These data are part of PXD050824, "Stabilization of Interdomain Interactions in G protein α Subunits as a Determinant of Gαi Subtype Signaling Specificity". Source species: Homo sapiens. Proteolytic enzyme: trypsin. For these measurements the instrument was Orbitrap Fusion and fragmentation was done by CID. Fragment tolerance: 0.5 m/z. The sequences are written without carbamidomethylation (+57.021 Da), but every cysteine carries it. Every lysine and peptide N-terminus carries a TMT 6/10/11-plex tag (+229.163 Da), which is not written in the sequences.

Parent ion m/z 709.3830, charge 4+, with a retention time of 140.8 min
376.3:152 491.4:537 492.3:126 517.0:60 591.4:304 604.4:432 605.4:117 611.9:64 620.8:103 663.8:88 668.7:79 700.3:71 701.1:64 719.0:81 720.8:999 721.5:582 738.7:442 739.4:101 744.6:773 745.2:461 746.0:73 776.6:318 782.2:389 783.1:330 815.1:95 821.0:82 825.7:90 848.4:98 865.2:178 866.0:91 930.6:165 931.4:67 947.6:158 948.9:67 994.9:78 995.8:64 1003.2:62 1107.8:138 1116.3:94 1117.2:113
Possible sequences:
#1 YKPMMIITEYMENGALDK: firm
Mods: only the fixed ones
Precursor error: -0.3 ppm
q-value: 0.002
Protein: Ephrin type-A receptor 2 (EPHA2, P29317)
Position in protein: 685-702
Precursor neutral mass: 2833.503 Da
Residues whose order the peaks leave open: K2-I6, E9-Y10, E12-A15
Assignments:
* 376.3 = y1
* 491.4 = y2
* 604.4 = y3
* 815.1 = y17+++
* 611.9 = b6++
* 668.7 = b7++
* 719.0 = b8++
* 865.2 = b10++
* 930.6 = b11++
* 1116.3 = b15++
* 492.3 = y2 isotope
* 605.4 = y3 isotope